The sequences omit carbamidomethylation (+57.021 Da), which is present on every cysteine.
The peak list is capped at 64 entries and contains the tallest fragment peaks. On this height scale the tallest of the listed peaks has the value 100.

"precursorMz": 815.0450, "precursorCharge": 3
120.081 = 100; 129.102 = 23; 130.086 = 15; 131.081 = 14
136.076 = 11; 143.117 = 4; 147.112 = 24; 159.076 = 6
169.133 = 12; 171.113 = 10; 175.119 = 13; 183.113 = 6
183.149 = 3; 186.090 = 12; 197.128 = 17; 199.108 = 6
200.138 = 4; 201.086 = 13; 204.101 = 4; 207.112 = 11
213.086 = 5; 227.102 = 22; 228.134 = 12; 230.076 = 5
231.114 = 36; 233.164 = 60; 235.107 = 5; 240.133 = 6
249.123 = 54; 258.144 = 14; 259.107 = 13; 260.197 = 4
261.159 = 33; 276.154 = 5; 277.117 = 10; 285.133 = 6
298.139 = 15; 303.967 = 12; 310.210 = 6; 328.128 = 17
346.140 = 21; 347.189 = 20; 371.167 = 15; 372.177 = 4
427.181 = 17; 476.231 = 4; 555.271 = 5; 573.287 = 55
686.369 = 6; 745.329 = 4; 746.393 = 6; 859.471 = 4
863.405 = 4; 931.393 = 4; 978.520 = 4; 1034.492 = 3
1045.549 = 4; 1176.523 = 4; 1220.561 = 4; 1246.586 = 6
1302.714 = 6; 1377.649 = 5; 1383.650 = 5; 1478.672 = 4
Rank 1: EFSAETFTFHADLCTLPEAEK (0.90)
Calculated mass: 2442.1049 Da | Mass error: +3.4 ppm | Matched intensity: 58% | Cleavages seen: 9 of 20 | Protein match: Albumin (ALB, P49064) | Organism: Felis catus | Precursor neutral mass: 2442.113 Da | Order not fixed by the main ion series: E1-F2, S3-F9, A11-T15
Marked peaks:
120.081 = 100 <F immonium>; 129.102 = 23 <y1-H2O>; 130.086 = 15 <y1-NH3>; 131.081 = 14 <SA-CO internal>
136.076 = 11 <n/a>; 143.117 = 4 <n/a>; 147.112 = 24 <y1>; 159.076 = 6 <SA internal>
169.133 = 12 <n/a>; 171.113 = 10 <n/a>; 175.119 = 13 <n/a>; 183.113 = 6 <n/a>
183.149 = 3 <n/a>; 186.090 = 12 <n/a>; 197.128 = 17 <n/a>; 199.108 = 6 <PE-CO internal>
200.138 = 4 <n/a>; 201.086 = 13 <AE internal>; 204.101 = 4 <n/a>; 207.112 = 11 <FS-CO internal>
213.086 = 5 <n/a>; 227.102 = 22 <PE internal>; 228.134 = 12 <n/a>; 230.076 = 5 <n/a>
231.114 = 36 <n/a>; 233.164 = 60 <n/a>; 235.107 = 5 <FS internal>; 240.133 = 6 <n/a>
249.123 = 54 <a2>; 258.144 = 14 <y2-H2O>; 259.107 = 13 <b2-H2O>; 260.197 = 4 <n/a>
261.159 = 33 <n/a>; 276.154 = 5 <y2>; 277.117 = 10 <b2>; 285.133 = 6 <FH internal>
298.139 = 15 <PEA internal>; 303.967 = 12 <n/a>; 310.210 = 6 <n/a>; 328.128 = 17 <n/a>
346.140 = 21 <b3-H2O>; 347.189 = 20 <y3>; 371.167 = 15 <n/a>; 372.177 = 4 <n/a>
427.181 = 17 <PEAE internal>; 476.231 = 4 <y4>; 555.271 = 5 <y5-H2O>; 573.287 = 55 <y5>
686.369 = 6 <y6>; 745.329 = 4 <n/a>; 746.393 = 6 <n/a>; 859.471 = 4 <n/a>
863.405 = 4 <n/a>; 931.393 = 4 <n/a>; 978.520 = 4 <n/a>; 1034.492 = 3 <n/a>
1045.549 = 4 <n/a>; 1176.523 = 4 <n/a>; 1220.561 = 4 <n/a>; 1246.586 = 6 <y11>
1302.714 = 6 <n/a>; 1377.649 = 5 <n/a>; 1383.650 = 5 <y12>; 1478.672 = 4 <n/a>

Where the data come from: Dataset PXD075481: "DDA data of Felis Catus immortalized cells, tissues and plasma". Species of origin: Felis catus. Conditions of this sample: material: brain tissue; health: healthy. Proteolysis: trypsin. Acquisition: HCD on Q Exactive HF.